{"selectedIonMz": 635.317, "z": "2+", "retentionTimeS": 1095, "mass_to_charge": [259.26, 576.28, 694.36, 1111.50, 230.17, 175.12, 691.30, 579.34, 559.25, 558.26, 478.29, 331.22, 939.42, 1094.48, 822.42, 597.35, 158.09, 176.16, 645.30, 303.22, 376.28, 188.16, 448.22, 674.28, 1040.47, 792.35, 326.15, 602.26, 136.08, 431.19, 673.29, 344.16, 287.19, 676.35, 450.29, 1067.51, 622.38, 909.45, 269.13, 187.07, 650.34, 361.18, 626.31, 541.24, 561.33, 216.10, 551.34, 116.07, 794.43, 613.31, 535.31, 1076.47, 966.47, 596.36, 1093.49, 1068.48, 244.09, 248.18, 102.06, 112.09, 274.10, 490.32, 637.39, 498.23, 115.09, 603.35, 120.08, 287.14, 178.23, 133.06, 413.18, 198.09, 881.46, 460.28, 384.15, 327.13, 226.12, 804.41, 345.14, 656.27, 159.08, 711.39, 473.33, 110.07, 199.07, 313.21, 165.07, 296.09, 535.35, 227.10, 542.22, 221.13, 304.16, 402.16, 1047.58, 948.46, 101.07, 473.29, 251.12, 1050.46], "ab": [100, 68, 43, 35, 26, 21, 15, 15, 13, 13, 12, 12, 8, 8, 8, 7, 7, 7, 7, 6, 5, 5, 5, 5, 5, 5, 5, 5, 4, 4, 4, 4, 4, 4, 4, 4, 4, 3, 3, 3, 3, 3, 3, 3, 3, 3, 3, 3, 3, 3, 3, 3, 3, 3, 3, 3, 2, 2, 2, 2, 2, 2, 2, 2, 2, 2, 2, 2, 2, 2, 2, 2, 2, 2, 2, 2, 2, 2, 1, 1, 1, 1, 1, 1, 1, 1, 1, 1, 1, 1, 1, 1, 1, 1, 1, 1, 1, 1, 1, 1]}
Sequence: (+229.16)-TFTN(+0.98)QSGER
Match probability: 99%
Mods: a TMT 6/10/11-plex tag on the N-terminus and deamidation on N4
Formula: C50[13C]4H85N14[15N]O20
Monoisotopic mass: 1268.6200 Da
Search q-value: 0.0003
From protein: Single-stranded DNA-binding protein A (ssbA, P37455)
Location: 36-44
Observed mass: 1268.619 Da
Fragment ions:
- 101.07: Q immonium
- 102.06: E immonium
- 112.09: R-NH3 immonium
- 120.08: F immonium
- 158.09: y1-NH3
- 159.08: int(GE-CO)
- 175.12: y1
- 187.07: int(GE)
- 216.10: y4-NH3++
- 230.17: cleaved tag
- 244.09: int(N(+0.98)Q)
- 274.10: int(SGE)
- 287.14: y2-NH3
- 303.22: a1
- 304.16: y2
- 327.13: int(TN(+0.98)Q-H2O)
- 331.22: b1
- 344.16: y3-NH3
- 345.14: int(TN(+0.98)Q)
- 361.18: y3
- 402.16: int(QSGE)
- 431.19: y4-NH3
- 448.22: y4
- 450.29: a2
- 460.28: b2-H2O
- 478.29: b2
- 551.34: a3
- 558.26: y5-H2O
- 559.25: y5-NH3
- 561.33: b3-H2O
- 576.28: y5
- 579.34: b3
- 626.31: precursor-H2O++
- 673.29: y6-H2O
- 674.28: y6-NH3
- 676.35: b4-H2O
- 691.30: y6
- 694.36: b4
- 792.35: y7
- 794.43: a5
- 804.41: b5-H2O
- 822.42: b5
- 881.46: a6
- 909.45: b6
- 939.42: y8
- 948.46: b7-H2O
- 966.47: b7

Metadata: Species sampled: Bacillus subtilis PY79. Spores lysed in 8 M urea, reduced with TCEP, alkylated with chloroacetamide, digested with LysC and trypsin, C18 desalted, TMT10plex labelled, high-pH reversed-phase fractionated into 8 fractions; nano-UPLC C18 with Orbitrap Fusion Lumos HCD data-dependent acquisition. Sample details: strain: PY79; material: mature spores; extract: high pH reversed-phase peptide fraction; fraction: 1. Proteins were proteolysed with trypsin.